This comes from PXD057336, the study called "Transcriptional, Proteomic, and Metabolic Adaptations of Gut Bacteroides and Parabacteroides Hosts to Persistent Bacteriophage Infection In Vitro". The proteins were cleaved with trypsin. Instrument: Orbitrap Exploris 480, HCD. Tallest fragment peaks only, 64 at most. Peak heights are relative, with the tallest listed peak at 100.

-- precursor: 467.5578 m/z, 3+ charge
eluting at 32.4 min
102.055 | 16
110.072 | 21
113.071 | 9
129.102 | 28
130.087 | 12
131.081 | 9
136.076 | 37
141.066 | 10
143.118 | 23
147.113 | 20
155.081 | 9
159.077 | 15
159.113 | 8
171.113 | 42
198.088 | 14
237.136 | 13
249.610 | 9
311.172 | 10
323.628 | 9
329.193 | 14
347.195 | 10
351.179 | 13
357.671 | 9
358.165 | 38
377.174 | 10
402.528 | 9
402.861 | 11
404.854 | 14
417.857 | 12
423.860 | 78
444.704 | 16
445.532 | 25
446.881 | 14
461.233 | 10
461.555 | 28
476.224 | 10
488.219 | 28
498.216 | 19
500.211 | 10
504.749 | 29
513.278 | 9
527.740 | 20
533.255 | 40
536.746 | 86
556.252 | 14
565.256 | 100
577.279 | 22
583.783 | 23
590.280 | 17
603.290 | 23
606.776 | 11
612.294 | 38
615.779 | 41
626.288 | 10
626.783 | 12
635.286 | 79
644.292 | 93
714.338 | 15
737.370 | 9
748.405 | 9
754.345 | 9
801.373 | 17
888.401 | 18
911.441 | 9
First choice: IGTGPSSSHTM[Oxidation]GPR
Certainty: 99%
Calculated monoisotopic mass: 1399.6514 Da
Precursor error: +0.1 ppm
Backbone bonds with an ion: 11 of 13
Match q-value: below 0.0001
Measured neutral mass: 1399.652 Da
Residues whose order the peaks leave open: G4-P5, P13-R14
Annotation:
102.055 | 16 unknown
110.072 | 21 imm. H
113.071 | 9 unknown
129.102 | 28 unknown
130.087 | 12 unknown
131.081 | 9 internal GT-CO
136.076 | 37 unknown
141.066 | 10 internal GT-H2O
143.118 | 23 a2
147.113 | 20 unknown
155.081 | 9 internal GP
159.077 | 15 internal GT
159.113 | 8 unknown
171.113 | 42 b2
198.088 | 14 unknown
237.136 | 13 unknown
249.610 | 9 unknown
311.172 | 10 b4-H2O
323.628 | 9 unknown
329.193 | 14 y3
347.195 | 10 unknown
351.179 | 13 unknown
357.671 | 9 y6(2+)
358.165 | 38 unknown
377.174 | 10 y11(3+)
402.528 | 9 unknown
402.861 | 11 unknown
404.854 | 14 unknown
417.857 | 12 unknown
423.860 | 78 unknown
444.704 | 16 y8(2+)
445.532 | 25 unknown
446.881 | 14 unknown
461.233 | 10 unknown
461.555 | 28 precursor-H2O(3+)
476.224 | 10 y4
488.219 | 28 y9(2+)
498.216 | 19 unknown
500.211 | 10 unknown
504.749 | 29 unknown
513.278 | 9 y5-CH4SO
527.740 | 20 b11-H2O(2+)
533.255 | 40 unknown
536.746 | 86 b11(2+)
556.252 | 14 b12-H2O(2+)
565.256 | 100 b12(2+)
577.279 | 22 y5
583.783 | 23 y12-CH4SO(2+)
590.280 | 17 unknown
603.290 | 23 unknown
606.776 | 11 y12-H2O(2+)
612.294 | 38 y13-CH4SO(2+)
615.779 | 41 y12(2+)
626.288 | 10 unknown
626.783 | 12 unknown
635.286 | 79 y13-H2O(2+)
644.292 | 93 y13(2+)
714.338 | 15 y6
737.370 | 9 y7-CH4SO
748.405 | 9 unknown
754.345 | 9 unknown
801.373 | 17 y7
888.401 | 18 y8
911.441 | 9 y9-CH4SO
Looks chimeric with: VHNM[Oxidation]M[Oxidation]YENAEK, charge 3, m/z 466.53; its peaks: y1 147.113, b2 237.136, y3 347.195, b3 351.179, y4 461.233, b4 498.216, y5 590.280